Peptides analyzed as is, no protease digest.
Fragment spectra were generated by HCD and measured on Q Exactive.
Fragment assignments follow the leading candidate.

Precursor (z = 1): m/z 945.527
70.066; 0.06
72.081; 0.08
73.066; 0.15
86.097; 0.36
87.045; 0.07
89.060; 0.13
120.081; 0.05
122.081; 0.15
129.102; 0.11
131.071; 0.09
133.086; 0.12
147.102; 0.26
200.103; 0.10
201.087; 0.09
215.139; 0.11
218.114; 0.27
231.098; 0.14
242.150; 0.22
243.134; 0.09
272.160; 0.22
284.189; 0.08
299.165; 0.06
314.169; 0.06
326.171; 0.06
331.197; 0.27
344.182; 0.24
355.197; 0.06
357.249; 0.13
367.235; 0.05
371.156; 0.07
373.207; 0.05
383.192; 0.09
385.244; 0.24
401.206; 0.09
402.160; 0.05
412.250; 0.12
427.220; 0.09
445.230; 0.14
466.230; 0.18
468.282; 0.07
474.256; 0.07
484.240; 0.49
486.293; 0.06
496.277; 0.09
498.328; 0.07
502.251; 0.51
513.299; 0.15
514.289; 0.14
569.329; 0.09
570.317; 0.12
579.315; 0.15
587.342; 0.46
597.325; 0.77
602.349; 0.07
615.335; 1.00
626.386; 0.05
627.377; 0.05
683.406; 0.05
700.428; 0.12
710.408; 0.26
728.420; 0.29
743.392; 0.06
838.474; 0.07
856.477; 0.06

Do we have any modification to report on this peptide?
The answer is no.

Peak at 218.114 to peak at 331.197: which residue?
Difference 113.083, in line with leucine or isoleucine (L/I) (residue mass 113.084).

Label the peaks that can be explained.
218.11 (y2 +QA), 331.20 (y3 +I), 602.35 (y6 +TGI), 231.10 (b2 +TE), 344.18 (b3 +L), 445.23 (b4 +T), 502.25 (b5 +G), 615.34 (b6 +I), 728.42 (b7 +I), 856.48 (b8 +Q), 200.10 (y2-H2O), 427.22 (b4-H2O), 484.24 (b5-H2O), 597.33 (b6-H2O), 710.41 (b7-H2O), 838.47 (b8-H2O), 474.26 (a5), 587.34 (a6), 700.43 (a7), 215.14 (internal LT), 242.15 (internal IQ), 243.13 (internal EL), 272.16 (internal LTG), 385.24 (internal LTGI), 401.21 (internal ELTG), 86.10 (immonium L/I)

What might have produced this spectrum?
TELTGIIQA - 0.99